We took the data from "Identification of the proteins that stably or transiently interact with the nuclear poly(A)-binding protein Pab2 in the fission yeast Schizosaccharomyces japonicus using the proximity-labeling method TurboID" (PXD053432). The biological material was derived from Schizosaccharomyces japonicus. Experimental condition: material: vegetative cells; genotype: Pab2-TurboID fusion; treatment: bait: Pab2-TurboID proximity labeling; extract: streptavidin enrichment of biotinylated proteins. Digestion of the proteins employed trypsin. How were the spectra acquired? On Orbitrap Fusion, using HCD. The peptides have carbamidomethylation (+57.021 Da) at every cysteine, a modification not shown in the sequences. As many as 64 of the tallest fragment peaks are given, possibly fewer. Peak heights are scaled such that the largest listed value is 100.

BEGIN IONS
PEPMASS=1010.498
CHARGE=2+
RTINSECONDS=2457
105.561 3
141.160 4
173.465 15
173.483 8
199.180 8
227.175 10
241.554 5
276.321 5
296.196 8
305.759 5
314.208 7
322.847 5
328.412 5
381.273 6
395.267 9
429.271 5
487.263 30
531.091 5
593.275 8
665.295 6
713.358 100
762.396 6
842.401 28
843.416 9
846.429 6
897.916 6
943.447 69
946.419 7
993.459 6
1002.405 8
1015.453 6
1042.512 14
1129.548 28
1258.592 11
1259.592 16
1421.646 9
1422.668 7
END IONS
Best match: LLSVGEYESVTEPEPNTR - 99%
Formula: C87H138N22O33
Calculated monoisotopic mass: 2018.9797 Da
Matched intensity: 71%
Cleavages seen: 10 of 17
Protein: RNA-binding protein (rmn1, B6K5G4)
Residues: 519-536
Protein's organism: Schizosaccharomyces japonicus
Termini: one end was not made by the enzyme
Annotation: 713.358 = y6, 943.447 = y8, 487.263 = y4, 842.401 = y7, 1129.548 = y10, 1259.592 = y11 isotope, 1042.512 = y9, 1258.592 = y11, 227.175 = b2, 1421.646 = y12, 395.267 = b4-H2O, 199.180 = a2, 296.196 = b3-H2O, 314.208 = b3, 762.396 = b7